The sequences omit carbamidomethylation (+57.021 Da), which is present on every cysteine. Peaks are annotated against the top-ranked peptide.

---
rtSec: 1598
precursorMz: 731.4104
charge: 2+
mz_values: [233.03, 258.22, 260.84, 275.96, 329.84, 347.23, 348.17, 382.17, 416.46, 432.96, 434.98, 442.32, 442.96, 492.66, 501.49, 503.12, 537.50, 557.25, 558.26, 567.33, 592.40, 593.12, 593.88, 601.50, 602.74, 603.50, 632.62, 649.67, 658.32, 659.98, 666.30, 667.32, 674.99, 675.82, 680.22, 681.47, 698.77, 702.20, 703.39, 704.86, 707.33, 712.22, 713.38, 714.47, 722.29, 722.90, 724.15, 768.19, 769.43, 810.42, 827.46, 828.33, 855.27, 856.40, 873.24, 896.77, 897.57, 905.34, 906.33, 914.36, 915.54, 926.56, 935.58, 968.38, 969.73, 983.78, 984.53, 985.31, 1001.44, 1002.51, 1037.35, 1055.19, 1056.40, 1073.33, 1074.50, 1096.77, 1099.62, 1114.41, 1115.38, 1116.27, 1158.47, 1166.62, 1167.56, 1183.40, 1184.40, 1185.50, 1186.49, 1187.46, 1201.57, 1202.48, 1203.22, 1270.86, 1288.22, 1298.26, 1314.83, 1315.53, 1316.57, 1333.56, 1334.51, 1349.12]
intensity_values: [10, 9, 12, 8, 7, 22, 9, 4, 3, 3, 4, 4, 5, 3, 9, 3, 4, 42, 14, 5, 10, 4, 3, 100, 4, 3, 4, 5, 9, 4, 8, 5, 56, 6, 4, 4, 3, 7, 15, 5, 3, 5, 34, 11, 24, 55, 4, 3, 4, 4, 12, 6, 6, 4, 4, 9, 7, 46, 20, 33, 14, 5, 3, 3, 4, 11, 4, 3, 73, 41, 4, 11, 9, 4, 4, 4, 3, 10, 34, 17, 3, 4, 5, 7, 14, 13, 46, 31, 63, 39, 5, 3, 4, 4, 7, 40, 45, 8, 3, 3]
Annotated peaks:
275.96,y(2)
347.23,y(3)
557.25,y(5)
713.38,y(6)
827.46,y(7)
914.36,y(8)
1001.44,y(9)
1114.41,y(10)
1201.57,y(11)
601.50,y(11)(2+)
674.99,y(12)(2+)
260.84,b(2)
905.34,b(8)
1115.38,b(10)
1186.49,b(11)
1315.53,b(12)
658.32,b(12)(2+)
810.42,y(7)-NH3
1184.40,y(11)-NH3
592.40,y(11)-H2O(2+)
233.03,a(2)
501.49,y(9)(2+) or b(9)(2+)
722.29,parent-H2O(2+)
558.26,y(5) isotope
714.47,y(6) isotope
828.33,y(7) isotope
906.33,b(8) isotope
915.54,y(8) isotope
1116.27,b(10) isotope
1187.46,b(11) isotope
1202.48,y(11) isotope
Top candidate: IFSLSSNRPLAEK (99%)
Modified residues: none; Chemical formula: C65H108N18O20; Monoisotopic mass: 1460.7987 Da; Mass error: +5.1 ppm; Bonds covered: 11 of 12; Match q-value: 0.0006; Taxon: Trichococcus patagoniensis; Residues whose order the peaks leave open: P9-L10

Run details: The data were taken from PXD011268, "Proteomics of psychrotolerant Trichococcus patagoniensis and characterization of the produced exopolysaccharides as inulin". The origin of the sample is Trichococcus patagoniensis. Sample conditions: strain: DSM 18806T; material: cells; treatment: growth at 0 °C; extract: French press lysate, in-gel tryptic digest; fraction: gel slice d. Peptides were generated by digestion with trypsin. Acquisition details: instrument LTQ Orbitrap, fragmentation CID. MS2 resolution: low (0.5 m/z tolerance).